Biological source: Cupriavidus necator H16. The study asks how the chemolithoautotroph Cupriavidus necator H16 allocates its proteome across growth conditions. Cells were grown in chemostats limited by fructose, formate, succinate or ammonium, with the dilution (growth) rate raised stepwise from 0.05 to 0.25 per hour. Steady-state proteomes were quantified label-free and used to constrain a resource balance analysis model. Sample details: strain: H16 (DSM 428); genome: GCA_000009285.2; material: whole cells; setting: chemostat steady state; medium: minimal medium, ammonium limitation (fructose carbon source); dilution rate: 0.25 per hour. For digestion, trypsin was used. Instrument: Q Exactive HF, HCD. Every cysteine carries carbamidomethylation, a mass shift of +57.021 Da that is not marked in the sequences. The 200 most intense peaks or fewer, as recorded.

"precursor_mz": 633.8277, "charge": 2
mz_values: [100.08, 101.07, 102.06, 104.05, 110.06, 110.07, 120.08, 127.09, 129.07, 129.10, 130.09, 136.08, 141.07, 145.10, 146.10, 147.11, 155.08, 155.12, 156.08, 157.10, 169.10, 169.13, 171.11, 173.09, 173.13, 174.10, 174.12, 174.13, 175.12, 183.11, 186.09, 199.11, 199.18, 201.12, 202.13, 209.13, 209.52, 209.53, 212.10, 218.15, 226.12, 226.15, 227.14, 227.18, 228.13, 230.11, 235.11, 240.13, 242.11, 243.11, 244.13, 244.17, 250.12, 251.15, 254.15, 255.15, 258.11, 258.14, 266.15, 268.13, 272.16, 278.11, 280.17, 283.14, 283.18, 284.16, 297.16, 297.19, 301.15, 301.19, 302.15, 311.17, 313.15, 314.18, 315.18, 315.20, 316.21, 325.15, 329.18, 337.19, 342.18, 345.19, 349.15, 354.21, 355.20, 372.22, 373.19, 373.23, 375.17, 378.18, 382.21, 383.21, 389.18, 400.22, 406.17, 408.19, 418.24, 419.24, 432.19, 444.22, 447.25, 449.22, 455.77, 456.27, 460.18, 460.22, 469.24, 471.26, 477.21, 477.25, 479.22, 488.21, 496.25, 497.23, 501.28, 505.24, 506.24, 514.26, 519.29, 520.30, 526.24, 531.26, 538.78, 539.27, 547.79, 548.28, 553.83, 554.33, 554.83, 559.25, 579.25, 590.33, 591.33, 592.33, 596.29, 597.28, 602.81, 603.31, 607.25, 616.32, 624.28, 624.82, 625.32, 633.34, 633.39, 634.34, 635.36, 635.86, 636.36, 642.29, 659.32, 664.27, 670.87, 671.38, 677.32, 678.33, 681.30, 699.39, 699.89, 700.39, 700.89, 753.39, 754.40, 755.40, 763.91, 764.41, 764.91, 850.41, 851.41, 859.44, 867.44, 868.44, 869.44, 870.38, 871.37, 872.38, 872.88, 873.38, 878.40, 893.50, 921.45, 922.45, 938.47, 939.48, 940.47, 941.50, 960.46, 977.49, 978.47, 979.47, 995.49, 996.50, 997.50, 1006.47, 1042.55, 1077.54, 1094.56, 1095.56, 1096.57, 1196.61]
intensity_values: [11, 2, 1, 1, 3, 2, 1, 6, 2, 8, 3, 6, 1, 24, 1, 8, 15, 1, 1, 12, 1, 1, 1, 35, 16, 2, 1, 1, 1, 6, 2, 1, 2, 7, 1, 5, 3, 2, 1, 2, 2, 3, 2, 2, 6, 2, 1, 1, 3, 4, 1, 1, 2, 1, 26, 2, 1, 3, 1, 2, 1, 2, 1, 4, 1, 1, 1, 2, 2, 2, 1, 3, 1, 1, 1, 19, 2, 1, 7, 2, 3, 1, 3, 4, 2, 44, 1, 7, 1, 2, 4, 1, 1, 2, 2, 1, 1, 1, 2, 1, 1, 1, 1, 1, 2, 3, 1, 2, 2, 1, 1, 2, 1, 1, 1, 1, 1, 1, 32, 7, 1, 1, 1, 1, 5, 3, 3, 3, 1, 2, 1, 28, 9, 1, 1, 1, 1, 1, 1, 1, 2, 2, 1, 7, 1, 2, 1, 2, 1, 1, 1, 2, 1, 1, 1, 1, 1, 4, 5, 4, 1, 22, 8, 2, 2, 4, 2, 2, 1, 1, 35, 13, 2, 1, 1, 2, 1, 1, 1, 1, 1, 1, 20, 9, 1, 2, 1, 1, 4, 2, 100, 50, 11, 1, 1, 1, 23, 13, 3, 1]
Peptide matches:
* ATVGANYAFGPAK: firm, 99%
Molecular formula: C58H87N15O17
Monoisotopic mass: 1265.6404 Da
Explained intensity: 79%
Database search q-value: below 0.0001
Protein match: Porin (H16_A3402, Q0K6A1)
Location: 250-262
Measured neutral mass: 1265.641 Da
Interpreted peaks:
int(GA-CO)	101.07
immonium F	120.08
int(GA)	129.07
y1-H2O	129.10
y1-NH3	130.09
immonium Y	136.08
a2	145.10
a2 M+1	146.10
y1	147.11
b2-H2O	155.08
b2-H2O M+1	156.08
int(VG)	157.10
int(PA)	169.10
b2	173.09
b2 M+1	174.10
int(AN)	186.09
y2-NH3	201.12
y2-NH3 M+1	202.13
y2	218.15
int(GPA)	226.12
int(VGA)	228.13
int(YA)	235.11
int(TVG-H2O)	240.13
int(GAN)	243.11
a3	244.17
int(NY-CO)	250.12
b3-H2O	254.15
b3-H2O M+1	255.15
int(TVG)	258.14
b3	272.16
int(NY)	278.11
y3-H2O	297.19
a4	301.19
int(FGP)	302.15
b4-H2O	311.17
y3	315.20
y3 M+1	316.21
b4	329.18
int(VGAN)	342.18
int(ANY)	349.15
y4-H2O	354.21
y4-NH3	355.20
y4	372.22
int(AFGP)	373.19
y4 M+1	373.23
b5-H2O	382.21
b5-H2O M+1	383.21
b5	400.22
int(GANY)	406.17
b6-H2O	496.25
b6-NH3	497.23
b6	514.26
y5	519.29
y5 M+1	520.30
y11-NH3^2	539.27
y11^2	547.79
y11^2 M+1	548.28
y6	590.33
y6 M+1	591.33
y6 M+2	592.33
precursor-H2O^2	624.82
precursor-H2O^2 M+1	625.32
b7-H2O	659.32
b7	677.32
b7 M+1	678.33
y7	753.39
y7 M+1	754.40
y7 M+2	755.40
y8-NH3	850.41
y8-NH3 M+1	851.41
y8	867.44
y8 M+1	868.44
y8 M+2	869.44
b9-NH3	878.40
y9-NH3	921.45
y9-NH3 M+1	922.45
y9	938.47
y9 M+1	939.48
y9 M+2	940.47
y10-NH3	978.47
y10-NH3 M+1	979.47
y10	995.49
y10 M+1	996.50
y10 M+2	997.50
y11-NH3	1077.54
y11	1094.56
y11 M+1	1095.56
y11 M+2	1096.57
Probably co-isolated: HLAGM[+15.9949]ASEGMEGAYPVPLRSPQGR (4+, m/z 632.56): y1 175.12, b2 251.15, b5 526.24, b6 597.28, y6 700.39, b9 870.38